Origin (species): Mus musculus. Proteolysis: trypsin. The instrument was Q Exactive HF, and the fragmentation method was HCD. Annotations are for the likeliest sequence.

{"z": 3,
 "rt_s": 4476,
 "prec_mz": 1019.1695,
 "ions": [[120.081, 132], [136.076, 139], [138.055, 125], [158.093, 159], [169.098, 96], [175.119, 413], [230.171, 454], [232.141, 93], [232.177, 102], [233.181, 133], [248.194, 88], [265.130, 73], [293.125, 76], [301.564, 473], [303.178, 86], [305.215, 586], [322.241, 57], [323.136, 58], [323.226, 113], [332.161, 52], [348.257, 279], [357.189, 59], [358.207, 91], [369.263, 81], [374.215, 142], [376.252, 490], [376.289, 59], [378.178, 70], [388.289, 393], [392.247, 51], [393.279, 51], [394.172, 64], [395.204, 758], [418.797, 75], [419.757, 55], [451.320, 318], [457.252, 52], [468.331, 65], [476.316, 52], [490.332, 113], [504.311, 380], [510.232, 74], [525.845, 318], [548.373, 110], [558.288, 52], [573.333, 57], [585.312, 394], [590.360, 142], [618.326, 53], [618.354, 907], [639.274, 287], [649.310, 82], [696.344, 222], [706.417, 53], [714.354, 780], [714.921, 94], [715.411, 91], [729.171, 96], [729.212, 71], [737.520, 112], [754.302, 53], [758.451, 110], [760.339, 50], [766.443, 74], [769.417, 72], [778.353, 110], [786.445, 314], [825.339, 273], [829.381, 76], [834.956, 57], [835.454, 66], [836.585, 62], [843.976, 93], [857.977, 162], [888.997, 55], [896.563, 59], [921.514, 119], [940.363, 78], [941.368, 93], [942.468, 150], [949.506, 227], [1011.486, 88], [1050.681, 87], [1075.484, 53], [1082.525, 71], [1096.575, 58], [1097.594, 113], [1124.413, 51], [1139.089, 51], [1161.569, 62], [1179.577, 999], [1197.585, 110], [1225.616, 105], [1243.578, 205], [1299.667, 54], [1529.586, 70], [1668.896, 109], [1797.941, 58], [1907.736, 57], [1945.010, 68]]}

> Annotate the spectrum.
175.119	y1
303.178	y3
374.215	y4
649.310	y7
778.353	y8
376.252	b1
504.311	b2
618.354	b3
715.411	b4
786.445	b5
949.506	b6
1096.575	b7
1225.616	b8
857.977	b10++
158.093	y1-NH3
357.189	y4-NH3
457.252	y5-CH4SO
585.312	y7-CH4SO
714.354	y8-CH4SO
760.339	y8-H2O
829.381	y9-CH4SO
942.468	y10-CH4SO
1075.484	y11-H3PO4
1243.578	y13-H3PO4
769.417	b5-NH3
348.257	a1
476.316	a2
590.360	a3
758.451	a5
921.514	a6
332.161	int PAY
766.443	int FEGK(+304.21)
120.081	immonium F
136.076	immonium Y
305.215	cleaved tag

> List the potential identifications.
(+304.21)-AQNPAYFEGK(+304.21)PAS(+79.97)LDEGAM(+15.99)AGAR
Estimated confidence: almost certain, 99%

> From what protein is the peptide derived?
IQ motif and SEC7 domain-containing protein 2 (Iqsec2, Q5DU25), residues 390 to 412.

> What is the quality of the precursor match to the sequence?
Compared with the calculated m/z (1019.1662), the error amounts to +3.3 ppm.

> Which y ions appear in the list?
y1, y3, y4, y7 and y8.

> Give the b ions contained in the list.
b1, b2, b3, b4, b5, b6, b7, b8 and b10.